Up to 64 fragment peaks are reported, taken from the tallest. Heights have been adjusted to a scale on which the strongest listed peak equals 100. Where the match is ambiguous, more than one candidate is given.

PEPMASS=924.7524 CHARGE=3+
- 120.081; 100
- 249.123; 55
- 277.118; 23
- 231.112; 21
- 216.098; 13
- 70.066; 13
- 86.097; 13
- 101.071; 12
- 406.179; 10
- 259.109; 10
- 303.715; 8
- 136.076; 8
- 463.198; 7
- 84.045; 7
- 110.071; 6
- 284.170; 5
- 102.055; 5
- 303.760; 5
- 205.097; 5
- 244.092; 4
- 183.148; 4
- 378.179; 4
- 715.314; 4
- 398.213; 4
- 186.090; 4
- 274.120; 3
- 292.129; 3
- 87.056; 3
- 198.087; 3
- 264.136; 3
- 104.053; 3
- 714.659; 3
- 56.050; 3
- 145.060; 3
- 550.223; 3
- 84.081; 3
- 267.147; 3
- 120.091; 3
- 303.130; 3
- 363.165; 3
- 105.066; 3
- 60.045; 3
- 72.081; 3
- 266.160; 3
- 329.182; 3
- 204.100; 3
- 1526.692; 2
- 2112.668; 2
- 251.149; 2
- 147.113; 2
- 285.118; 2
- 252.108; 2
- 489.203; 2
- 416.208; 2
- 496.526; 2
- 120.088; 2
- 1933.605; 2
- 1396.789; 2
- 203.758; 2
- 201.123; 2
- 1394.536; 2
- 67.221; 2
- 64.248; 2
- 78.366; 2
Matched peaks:
147.113 → y1
284.170 → y2
398.213 → y3
715.314 → y6
277.118 → b2
266.160 → y2-H2O
267.147 → y2-NH3
259.109 → b2-H2O
406.179 → b3-H2O
463.198 → b4-H2O
550.223 → b5-H2O
102.055 → a1
249.123 → a2
145.060 → int(GS)
198.087 → int(SQ-H2O)
201.123 → int(LS)
205.097 → int(FG)
216.098 → int(SQ)
244.092 → int(DQ)
252.108 → int(NH)
274.120 → int(FGS-H2O)
285.118 → int(SSQ-H2O)
292.129 → int(FGS)
303.130 → int(SSQ)
329.182 → int(SQL)
363.165 → int(SQF)
60.045 → Imm-S
70.066 → Imm-P
84.045 → Imm-E-H2O
84.081 → Imm-K-NH3
86.097 → Imm-L/I
87.056 → Imm-N
101.071 → Imm-Q
104.053 → Imm-M
110.071 → Imm-H
120.081 → Imm-F
Sequence: EFFGSSQLSQFMDQTNPLGEMNHK [tentative, 60%]
Observed mass: 2771.235 Da

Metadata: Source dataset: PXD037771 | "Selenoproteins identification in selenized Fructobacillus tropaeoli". Sample species: Fructobacillus tropaeoli. Sample conditions: strain: CRL 2034; material: cell-free extract; medium: MRSf; time: 24 h growth; extract: size-exclusion chromatography selenium peak fraction, trypsin digest. Digested with trypsin. The instrument in this experiment was Q Exactive HF; ions were fragmented by HCD.